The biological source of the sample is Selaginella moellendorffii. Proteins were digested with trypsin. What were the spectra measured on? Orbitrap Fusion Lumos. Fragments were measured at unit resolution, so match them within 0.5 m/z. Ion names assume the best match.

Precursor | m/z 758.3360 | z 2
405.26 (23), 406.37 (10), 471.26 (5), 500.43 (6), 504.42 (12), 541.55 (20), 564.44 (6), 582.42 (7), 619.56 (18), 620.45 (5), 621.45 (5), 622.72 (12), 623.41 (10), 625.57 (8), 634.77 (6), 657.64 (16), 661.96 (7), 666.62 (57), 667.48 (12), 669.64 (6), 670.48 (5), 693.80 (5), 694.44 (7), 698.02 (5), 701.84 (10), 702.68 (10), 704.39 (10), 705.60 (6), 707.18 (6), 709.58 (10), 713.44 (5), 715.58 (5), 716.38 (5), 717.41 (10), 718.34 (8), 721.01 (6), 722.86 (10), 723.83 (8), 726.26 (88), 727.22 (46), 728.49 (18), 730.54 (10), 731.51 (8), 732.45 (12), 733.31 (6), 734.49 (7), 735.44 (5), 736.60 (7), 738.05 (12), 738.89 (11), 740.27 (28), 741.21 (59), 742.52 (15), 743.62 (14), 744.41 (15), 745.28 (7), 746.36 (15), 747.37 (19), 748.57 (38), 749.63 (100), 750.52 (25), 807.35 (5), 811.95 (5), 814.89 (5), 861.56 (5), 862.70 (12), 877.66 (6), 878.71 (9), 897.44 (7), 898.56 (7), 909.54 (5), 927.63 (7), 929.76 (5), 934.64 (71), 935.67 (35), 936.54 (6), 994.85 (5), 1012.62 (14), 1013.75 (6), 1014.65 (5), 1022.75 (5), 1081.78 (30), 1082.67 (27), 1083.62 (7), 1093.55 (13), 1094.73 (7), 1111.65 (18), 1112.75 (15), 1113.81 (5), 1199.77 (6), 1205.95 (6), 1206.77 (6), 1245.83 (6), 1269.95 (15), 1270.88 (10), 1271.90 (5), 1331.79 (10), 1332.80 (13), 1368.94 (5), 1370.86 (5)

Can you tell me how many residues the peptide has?
14 residues in total.

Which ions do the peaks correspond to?
504.42 y5, 619.56 y6 +D, 748.57 y7 +E, 877.66 y8 +E, 934.64 y9 +G, 1081.78 y10 +M[Oxidation], 541.55 y10++, 1331.79 y12 +SY, 666.62 y12++, 582.42 b5, 1012.62 b9, 1111.65 b10 +V, 730.54 y7-H2O, 564.44 b5-H2O, 621.45 b6-H2O, 749.63 parent-H2O++, 620.45 y6 isotope, 935.67 y9 isotope, 1013.75 b9 isotope, 1112.75 b10 isotope

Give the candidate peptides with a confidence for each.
{"LASYM[Oxidation]GEEDVSNGK": "99%"}

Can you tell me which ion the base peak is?
At m/z 749.63 the ion is parent-H2O++, which denotes the whole peptide after loss of water.